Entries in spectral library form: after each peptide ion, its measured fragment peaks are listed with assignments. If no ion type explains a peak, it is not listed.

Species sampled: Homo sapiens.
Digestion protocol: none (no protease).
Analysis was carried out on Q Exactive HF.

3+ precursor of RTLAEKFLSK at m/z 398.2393
102.055:8 = Imm-E
120.081:22 = Imm-F
129.103:71 = y1-H2O
130.087:13 = y1-NH3
147.113:15 = y1
216.135:7 = y2-H2O
233.166:10 = internal FL-CO
234.146:35 = y2
258.157:9 = b2
261.160:6 = internal FL
303.187:3 = y5-NH3(2+)
343.246:8 = a3
347.230:19 = y3
348.193:2 = internal FLS
367.217:3 = y6-H2O(2+)
371.241:32 = b3
389.255:5 = internal KFL
414.284:17 = a4
442.279:46 = b4
476.288:3 = y4-H2O
494.299:36 = y4
523.805:3 = b9(2+)
543.326:33 = a5
554.295:3 = b5-NH3
571.321:61 = b5
622.394:19 = y5
681.405:2 = b6-H2O
682.391:2 = b6-NH3
699.417:25 = b6
733.427:2 = y6-H2O
751.437:9 = y6
818.491:18 = a7
822.474:4 = y7
828.474:26 = b7-H2O
846.486:23 = b7
931.575:17 = a8
959.569:9 = b8
1028.592:5 = b9-H2O
1192.707:100 = p
Probability correct: 0.99